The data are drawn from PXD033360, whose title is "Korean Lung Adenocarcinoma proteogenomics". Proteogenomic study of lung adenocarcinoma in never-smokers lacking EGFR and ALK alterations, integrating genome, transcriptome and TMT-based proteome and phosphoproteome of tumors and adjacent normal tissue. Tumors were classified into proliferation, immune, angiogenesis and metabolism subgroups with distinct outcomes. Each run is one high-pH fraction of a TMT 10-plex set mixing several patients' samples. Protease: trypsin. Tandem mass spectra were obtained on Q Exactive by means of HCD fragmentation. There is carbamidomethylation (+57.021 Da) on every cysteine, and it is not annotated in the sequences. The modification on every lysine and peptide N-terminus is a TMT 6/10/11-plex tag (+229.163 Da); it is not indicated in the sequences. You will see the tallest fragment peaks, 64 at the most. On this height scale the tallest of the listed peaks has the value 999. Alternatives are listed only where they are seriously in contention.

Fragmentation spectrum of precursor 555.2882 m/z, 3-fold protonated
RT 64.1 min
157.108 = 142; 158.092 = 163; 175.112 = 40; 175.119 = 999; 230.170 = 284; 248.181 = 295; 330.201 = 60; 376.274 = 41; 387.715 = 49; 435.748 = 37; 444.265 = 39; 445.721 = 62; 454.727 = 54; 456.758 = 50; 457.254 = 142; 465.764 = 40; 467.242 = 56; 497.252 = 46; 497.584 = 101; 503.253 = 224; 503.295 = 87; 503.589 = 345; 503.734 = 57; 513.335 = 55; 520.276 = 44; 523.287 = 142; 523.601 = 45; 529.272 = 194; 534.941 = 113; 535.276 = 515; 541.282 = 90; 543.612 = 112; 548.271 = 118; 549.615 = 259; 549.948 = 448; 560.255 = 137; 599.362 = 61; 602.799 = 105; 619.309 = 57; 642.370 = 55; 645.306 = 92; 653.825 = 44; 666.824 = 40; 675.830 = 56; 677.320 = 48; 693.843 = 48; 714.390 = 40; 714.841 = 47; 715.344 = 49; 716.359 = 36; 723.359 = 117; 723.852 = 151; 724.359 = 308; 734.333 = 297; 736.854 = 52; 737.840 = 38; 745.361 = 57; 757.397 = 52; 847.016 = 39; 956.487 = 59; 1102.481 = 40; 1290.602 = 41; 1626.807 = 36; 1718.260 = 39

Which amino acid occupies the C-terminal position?
R, arginine.

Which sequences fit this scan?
{"GTCADRDNLTRR": 0.99}

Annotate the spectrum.
175.12 = y1 | 330.20 = y5(2+) | 387.72 = y6(2+) | 465.76 = y7(2+) | 548.27 = b3 | 619.31 = b4 | 734.33 = b5 | 445.72 = b6(2+) | 560.26 = b8(2+) | 745.36 = b11(2+) | 157.11 = y1-H2O | 158.09 = y1-NH3 | 642.37 = y5-NH3 | 757.40 = y6-NH3 | 456.76 = y7-H2O(2+) | 457.25 = y7-NH3(2+) | 1102.48 = b8-NH3 | 736.85 = b11-NH3(2+) | 520.28 = a3 | 549.62 = precursor-NH3(3+) | 230.17 = tag ion | 549.95 = precursor-NH3(3+) M+1

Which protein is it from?
Caspase-6 (CASP6, P55212), residues 66 to 77.

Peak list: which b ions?
b3, b4, b5, b6, b8 and b11.

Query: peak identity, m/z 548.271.
m/z 548.271 is due to b3, that is, the first 3 residues (GTC), charge 1+.